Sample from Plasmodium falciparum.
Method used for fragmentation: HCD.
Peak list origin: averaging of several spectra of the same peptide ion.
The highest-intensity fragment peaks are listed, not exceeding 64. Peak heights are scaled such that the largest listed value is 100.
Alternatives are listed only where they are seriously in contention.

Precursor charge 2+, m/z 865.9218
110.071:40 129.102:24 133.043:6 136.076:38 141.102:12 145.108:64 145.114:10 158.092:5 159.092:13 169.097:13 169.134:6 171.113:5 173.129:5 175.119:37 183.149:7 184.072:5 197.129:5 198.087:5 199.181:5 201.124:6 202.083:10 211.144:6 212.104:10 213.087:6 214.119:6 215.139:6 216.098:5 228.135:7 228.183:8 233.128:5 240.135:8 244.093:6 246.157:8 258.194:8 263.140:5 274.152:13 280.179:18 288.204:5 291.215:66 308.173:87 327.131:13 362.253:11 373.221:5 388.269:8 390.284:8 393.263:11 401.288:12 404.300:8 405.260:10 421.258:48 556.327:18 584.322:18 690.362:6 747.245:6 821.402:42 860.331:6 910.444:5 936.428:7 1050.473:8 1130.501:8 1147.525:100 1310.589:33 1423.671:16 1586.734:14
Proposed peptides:
1. [iTRAQ4plex]-YIYPNDMC[Carbamidomethyl]ELIR [0.99]
PTMs: an iTRAQ 4-plex tag on the N-terminus and carbamidomethylation on C8
Formula: C74[13C]3H119N18[15N]O22S2
Calculated monoisotopic mass: 1729.8289 Da
Share of listed intensity explained: 61%
Cleavages seen: 10 of 11
Order taken from the database: C8-E9
Fragment assignments: 133.043 is immonium C(cam), 136.076 is immonium Y, 145.108 is whole tag, 158.092 is y(1)-NH3+, 175.119 is y(1)+, 212.104 is internal-PN, 280.179 is a(1)+, 288.204 is y(2)+, 308.173 is b(1)+, 327.131 is internal-PND, 393.263 is a(2)+, 401.288 is y(3)+, 421.258 is b(2)+, 556.327 is a(3)+, 584.322 is b(3)+, 690.362 is y(5)+, 747.245 is internal-PNDMC[Carbamidomethyl]E, 821.402 is y(6)+, 910.444 is b(6)+, 936.428 is y(7)+, 1050.473 is y(8)+, 1130.501 is y(9)-NH3+, 1147.525 is y(9)+, 1310.589 is y(10)+, 1423.671 is y(11)+